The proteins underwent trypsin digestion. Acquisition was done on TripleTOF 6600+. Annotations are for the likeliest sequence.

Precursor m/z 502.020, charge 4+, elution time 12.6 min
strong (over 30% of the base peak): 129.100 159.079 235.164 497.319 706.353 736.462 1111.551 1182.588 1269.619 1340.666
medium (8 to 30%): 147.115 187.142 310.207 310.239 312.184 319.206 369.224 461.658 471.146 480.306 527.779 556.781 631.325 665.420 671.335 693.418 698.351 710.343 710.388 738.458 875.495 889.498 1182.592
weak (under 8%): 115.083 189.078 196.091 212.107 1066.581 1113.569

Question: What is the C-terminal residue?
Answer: Lysine (K).

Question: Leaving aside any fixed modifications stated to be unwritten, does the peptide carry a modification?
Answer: Yes. What should be reported: oxidation on M12 and oxidation on M14.

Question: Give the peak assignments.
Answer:
147.115: y1
1111.551: y10
1182.588: y11
1269.619: y12
1340.666: y13
706.353: y14^2
631.325: y18^3
497.319: b4
665.420: b6
1066.581: b11
159.079: int. AS

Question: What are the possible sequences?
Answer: LNRLPAASAGDM[Oxidation]VM[Oxidation]ATVKK [0.99]

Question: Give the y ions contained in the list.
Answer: y1, y10, y11, y12, y13, y14 and y18.